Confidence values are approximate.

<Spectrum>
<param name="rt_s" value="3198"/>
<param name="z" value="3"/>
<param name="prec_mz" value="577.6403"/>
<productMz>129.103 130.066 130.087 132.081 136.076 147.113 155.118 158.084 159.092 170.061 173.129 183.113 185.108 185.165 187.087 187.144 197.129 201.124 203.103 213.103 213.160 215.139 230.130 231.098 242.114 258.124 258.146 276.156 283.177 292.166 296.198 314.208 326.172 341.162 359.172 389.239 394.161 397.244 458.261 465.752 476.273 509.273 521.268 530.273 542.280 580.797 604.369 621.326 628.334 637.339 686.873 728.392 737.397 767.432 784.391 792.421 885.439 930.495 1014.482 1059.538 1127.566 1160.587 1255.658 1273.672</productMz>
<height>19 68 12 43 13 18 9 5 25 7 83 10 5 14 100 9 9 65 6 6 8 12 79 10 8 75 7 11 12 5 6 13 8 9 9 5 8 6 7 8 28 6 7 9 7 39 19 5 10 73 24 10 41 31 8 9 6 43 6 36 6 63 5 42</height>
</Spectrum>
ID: AWTVLTEYYKSLEK
Certainty: near certain, 99%
PTMs: none
Theoretical neutral mass: 1729.8927 Da
Bonds covered: 12 of 13
Protein: Bifunctional 3'-phosphoadenosine 5'-phosphosulfate synthase 1 (PAPSS1, O43252)
Protein's organism: Homo sapiens
Neutral mass: 1729.899 Da
Identified fragments: {"y1-H2O+": 129.103, "y1-NH3+": 130.087, "imm(Y)": 136.076, "y1+": 147.113, "imm(W)": 159.092, "int(TV-CO)": 173.129, "int(TV-H2O)": 183.113, "int(VL-CO)": 185.165, "int(LT-CO)": 187.144, "int(LT-H2O)": 197.129, "int(TV)": 201.124, "int(TE-CO)": 203.103, "int(VL)": 213.160, "int(LT)": 215.139, "a2+": 230.130, "int(TE)": 231.098, "b2+": 258.124, "y2-H2O+": 258.146, "y2+": 276.156, "int(YK)": 292.166, "int(TVL-H2O)": 296.198, "int(TVL)": 314.208, "b3-H2O+": 341.162, "b3+": 359.172, "y3+": 389.239, "int(TEY)": 394.161, "y4-H2O+": 458.261, "y7++": 465.752, "y4+": 476.273, "y8-H2O++": 521.268, "y8++": 530.273, "y9++": 580.797, "y5+": 604.369, "y10-H2O++": 628.334, "y10++": 637.339, "y11++": 686.873, "y12++": 737.397, "y6+": 767.432, "b13-NH3++": 784.391, "y7+": 930.495, "y8+": 1059.538, "y9+": 1160.587, "y10+": 1273.672}

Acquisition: Species: Homo sapiens. enzyme=trypsin. Fragmentation = HCD.